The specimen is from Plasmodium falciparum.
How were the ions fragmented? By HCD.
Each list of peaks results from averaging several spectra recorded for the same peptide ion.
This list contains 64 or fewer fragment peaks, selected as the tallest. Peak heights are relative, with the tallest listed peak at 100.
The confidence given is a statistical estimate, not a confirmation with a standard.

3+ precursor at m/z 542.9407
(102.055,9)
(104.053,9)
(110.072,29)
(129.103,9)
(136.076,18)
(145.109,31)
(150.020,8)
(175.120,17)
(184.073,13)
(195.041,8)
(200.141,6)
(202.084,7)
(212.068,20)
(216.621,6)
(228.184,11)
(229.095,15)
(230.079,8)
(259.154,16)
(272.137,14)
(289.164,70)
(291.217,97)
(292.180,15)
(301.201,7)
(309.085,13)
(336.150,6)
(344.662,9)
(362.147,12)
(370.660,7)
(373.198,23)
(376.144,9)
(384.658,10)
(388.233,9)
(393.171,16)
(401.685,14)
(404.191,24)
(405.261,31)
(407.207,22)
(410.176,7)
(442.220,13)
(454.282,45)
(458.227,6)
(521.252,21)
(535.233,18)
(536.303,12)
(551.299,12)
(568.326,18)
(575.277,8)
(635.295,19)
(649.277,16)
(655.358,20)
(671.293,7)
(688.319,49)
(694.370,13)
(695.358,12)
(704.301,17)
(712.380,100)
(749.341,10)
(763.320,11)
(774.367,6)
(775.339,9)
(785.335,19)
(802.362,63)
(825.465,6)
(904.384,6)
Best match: [iTRAQ4plex]-NNSNNNIGSNYK[iTRAQ4plex] (confidence 99%)
Molecular formula: C61[13C]6H107N21[15N]2O24
Explained intensity: 51%
Bonds covered: 9 of 11
Assigned peaks: y5 712.380 | y1 291.217 | b6 802.362 | b5 688.319 | y2 454.282 | tag ion 145.109 | b2 373.198 | y4 655.358 | b6-NH3 785.335 | immonium Y 136.076 | y3 568.326 | b1 259.154 | int. NN 229.095 | b3-H2O 442.220 | y5-H2O 694.370 | int. NS-H2O 184.073 | y3-NH3 551.299 | y5-NH3 695.358 | int. NS 202.084 | b5-NH3 671.293 | y6 825.465 | a6 774.367